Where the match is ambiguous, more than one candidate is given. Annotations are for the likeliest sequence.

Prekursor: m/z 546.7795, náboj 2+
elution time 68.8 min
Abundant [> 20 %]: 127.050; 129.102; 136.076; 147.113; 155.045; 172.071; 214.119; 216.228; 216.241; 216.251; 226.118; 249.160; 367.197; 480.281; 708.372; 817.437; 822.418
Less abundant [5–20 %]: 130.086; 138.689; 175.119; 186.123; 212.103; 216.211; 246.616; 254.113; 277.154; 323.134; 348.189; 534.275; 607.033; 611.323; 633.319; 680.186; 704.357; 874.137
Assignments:
147.113,y1
367.197,y3
480.281,y4
611.323,y5
708.372,y6
822.418,y7
172.071,b2
129.102,y1-H2O
130.086,y1-NH3
155.045,b2-NH3
254.113,b3-NH3
186.123,internal-NV-CO
212.103,internal-NP
214.119,internal-NV
136.076,imm. Y
Proposed sequence: GNVNPMLGYK - 99%
Chemical formula: C48H77N13O14S
Calculated mass: 1091.5434 Da
Precursor error: +1.0 ppm
Intensity explained: 59%
Bonds covered: 7 of 9
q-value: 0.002
Precursor neutral mass: 1091.544 Da
Order not fixed by the main ion series: G1-N2, G8-Y9

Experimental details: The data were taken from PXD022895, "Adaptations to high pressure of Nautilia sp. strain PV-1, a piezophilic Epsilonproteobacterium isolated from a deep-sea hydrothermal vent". Sample species: Nautilia sp. PV-1. Sample details: strain: PV-1; material: cells; genome: NZ_CP026530. Proteolytic enzyme: trypsin. Analysis was carried out on Q Exactive HF.